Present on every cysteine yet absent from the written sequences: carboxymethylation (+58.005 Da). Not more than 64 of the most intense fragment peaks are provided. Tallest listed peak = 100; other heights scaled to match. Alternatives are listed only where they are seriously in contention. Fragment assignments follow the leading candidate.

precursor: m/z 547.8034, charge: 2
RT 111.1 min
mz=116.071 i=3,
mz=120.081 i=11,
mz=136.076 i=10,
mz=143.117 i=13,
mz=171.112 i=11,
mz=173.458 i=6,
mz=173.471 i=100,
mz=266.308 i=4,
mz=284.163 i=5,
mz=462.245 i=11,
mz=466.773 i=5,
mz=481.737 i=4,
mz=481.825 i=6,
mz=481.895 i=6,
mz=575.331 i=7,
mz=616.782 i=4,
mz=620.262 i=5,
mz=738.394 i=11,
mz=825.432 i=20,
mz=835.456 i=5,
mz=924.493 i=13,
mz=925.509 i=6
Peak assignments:
m/z 136.076: Imm-Y
m/z 143.117: a2
m/z 171.112: b2
m/z 462.245: y3
m/z 575.331: y4
m/z 738.394: y5
m/z 825.432: y6
m/z 924.493: y7
Best hit: GIVSYLWTR
Estimated confidence: 99%
Error: +0.2 ppm | Bonds covered: 5 of 8 | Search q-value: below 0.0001 | Protein: Dyslexia-associated protein KIAA0319-like protein (KIAA0319L, Q8IZA0) | Protein positions: 722-730 | Precursor neutral mass: 1093.592 Da | Residues the ladder does not order: G1-I2, W7-R9

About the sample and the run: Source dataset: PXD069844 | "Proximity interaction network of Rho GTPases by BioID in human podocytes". organism=Homo sapiens. Experimental condition: material: immortalized podocytes, streptavidin pulldown. The proteins were cleaved with trypsin. The mass spectrometer used for acquisition was Orbitrap Fusion.